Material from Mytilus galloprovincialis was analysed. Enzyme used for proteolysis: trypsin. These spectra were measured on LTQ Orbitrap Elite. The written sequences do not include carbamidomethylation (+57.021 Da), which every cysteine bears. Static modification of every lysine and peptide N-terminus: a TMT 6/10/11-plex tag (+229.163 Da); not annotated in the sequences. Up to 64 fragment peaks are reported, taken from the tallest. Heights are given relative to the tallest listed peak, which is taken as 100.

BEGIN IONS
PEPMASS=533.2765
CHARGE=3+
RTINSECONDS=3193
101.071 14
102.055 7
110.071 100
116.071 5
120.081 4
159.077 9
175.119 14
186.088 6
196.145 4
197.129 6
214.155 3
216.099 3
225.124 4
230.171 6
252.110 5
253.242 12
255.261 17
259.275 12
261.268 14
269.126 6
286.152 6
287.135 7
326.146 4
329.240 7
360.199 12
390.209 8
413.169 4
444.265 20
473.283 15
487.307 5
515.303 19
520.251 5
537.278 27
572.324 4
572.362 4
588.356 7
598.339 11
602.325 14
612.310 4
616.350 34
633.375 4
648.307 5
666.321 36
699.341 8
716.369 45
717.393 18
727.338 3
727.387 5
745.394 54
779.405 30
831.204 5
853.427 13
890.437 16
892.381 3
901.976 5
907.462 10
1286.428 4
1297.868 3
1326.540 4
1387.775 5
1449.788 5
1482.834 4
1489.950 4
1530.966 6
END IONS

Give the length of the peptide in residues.
It contains 12 residues.

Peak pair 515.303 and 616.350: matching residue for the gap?
Gap of 101.047 observed, consistent with residue mass 101.048 for threonine (T).

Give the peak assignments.
y1 +R (175.12), y3 +GQ (360.20), y4 +L (473.28), y5 +E (602.33), y6 +N (716.37), y7 +H (853.43), b1 +V (329.24), b2 +D (444.27), b3 +A (515.30), b4 +T (616.35), b5 +E (745.39), y2-NH3 (286.15), y6-NH3 (699.34), b4-H2O (598.34), b5-H2O (727.39), a3 (487.31), a4 (588.36), internal GQ (186.09), internal HN (252.11), Q immonium (101.07), E immonium (102.06), H immonium (110.07), whole tag (230.17)

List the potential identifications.
VDATEHNELGQR [almost certain, 99%]

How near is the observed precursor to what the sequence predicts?
The mass error is +1.1 ppm, as the calculated m/z is 533.2759.

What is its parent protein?
Protein disulfide-isomerase (MGAL_10B042352, A0A8B6BL85), residues 96 to 107.

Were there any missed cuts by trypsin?
Zero missed sites.

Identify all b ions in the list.
b1, b2, b3, b4 and b5.